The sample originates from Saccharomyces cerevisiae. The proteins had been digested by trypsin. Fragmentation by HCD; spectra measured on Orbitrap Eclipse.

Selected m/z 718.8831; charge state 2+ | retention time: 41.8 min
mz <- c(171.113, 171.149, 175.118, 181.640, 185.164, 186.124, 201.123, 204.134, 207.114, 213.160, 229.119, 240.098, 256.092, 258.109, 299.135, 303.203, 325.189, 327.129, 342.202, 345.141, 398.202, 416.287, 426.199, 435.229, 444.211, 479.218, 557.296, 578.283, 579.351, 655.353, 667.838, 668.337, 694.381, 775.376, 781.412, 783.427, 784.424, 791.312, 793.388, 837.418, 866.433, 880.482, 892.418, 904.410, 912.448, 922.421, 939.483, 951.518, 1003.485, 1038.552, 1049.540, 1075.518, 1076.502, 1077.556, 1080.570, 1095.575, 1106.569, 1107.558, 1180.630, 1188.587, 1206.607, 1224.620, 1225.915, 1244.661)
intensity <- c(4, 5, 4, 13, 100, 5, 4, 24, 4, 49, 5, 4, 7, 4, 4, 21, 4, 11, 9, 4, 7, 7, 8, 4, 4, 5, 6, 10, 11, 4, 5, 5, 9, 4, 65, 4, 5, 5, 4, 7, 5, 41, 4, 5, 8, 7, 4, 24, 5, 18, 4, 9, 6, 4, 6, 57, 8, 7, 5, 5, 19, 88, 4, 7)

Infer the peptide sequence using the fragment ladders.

For the precursor at m/z 718.8831 in charge state 2+, the neutral mass is 1435.752 Da.

The y ladder begins at 19.018 (water plus a proton) and is read from the C-terminus:
y2 204.134: +185.116 = possibly G + K (order not shown)
y3 303.203: +99.069 = V
y4 416.287: +113.084 = L/I
y5 579.351: +163.064 = Y
y6 694.381: +115.030 = D
y7 781.412: +87.031 = S
y8 880.482: +99.070 = V
y9 951.518: +71.036 = A
y10 1038.552: +87.034 = S
y11 1095.575: +57.023 = G
y12 1224.620: +129.045 = E
Gap from the last y ion to MH+: 212.14 = possibly L/I + V (order not shown)

Starting from a proton (1.007), the b series reads from the N-terminus:
b2 213.160: +212.153 = possibly L/I + V (order not shown)
b3 342.202: +129.042 = E
b? 557.296: +215.094 = possibly N + T, or Q + S (order not shown)

Sequence with mass gaps: [212.153 Da]EGSAVSDYLV[185.116 Da]. Each L may be isoleucine.

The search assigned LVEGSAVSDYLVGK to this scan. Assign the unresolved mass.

212.153 = LV (calculated 212.152)
185.116 = GK (calculated 185.116)
The peptide's calculated mass is 1435.756 Da.

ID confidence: 99%
Assigned peaks:
internal AV: 171.113
a2+: 185.164
y2-H2O+: 186.124
internal VE-CO: 201.123
y2+: 204.134
b2+: 213.160
internal VE: 229.119
y3+: 303.203
b3+: 342.202
internal EGSA: 345.141
y4+: 416.287
internal SDYL: 479.218
b6+: 557.296
y5+: 579.351
y6+: 694.381
y7+: 781.412
y8+: 880.482
y9+: 951.518
b10-H2O+: 1003.485
y10+: 1038.552
y11-H2O+: 1077.556
y11+: 1095.575
y12-H2O+: 1206.607
y12+: 1224.620